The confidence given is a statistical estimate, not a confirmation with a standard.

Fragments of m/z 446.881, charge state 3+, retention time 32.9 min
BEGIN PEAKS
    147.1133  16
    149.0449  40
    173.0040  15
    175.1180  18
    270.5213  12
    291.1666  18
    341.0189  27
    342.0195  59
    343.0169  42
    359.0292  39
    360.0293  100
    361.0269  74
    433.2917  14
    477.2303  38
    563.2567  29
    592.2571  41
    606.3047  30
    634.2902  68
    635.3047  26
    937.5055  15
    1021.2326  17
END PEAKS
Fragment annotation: 147.1133 [y1] | 291.1666 [y3] | 477.2303 [y5] | 563.2567 [b4] | 592.2571 [y6] | 634.2902 [b5]
Rank 1: QRDYALDGESGK
Reliability: 99%
Modifications: none; Theoretical neutral mass: 1337.6212 Da; Intensity explained: 29%; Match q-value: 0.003; Protein: Signal recognition particle subunit SRP68 (Srp68, Q8BMA6); Position in protein: 360-371; Protein's organism: Mus musculus; Precursor neutral mass: 1337.621 Da

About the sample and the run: The sample material stems from Mus musculus. Digestion was done with trypsin. Instrument: Orbitrap Exploris 480; fragmentation: HCD.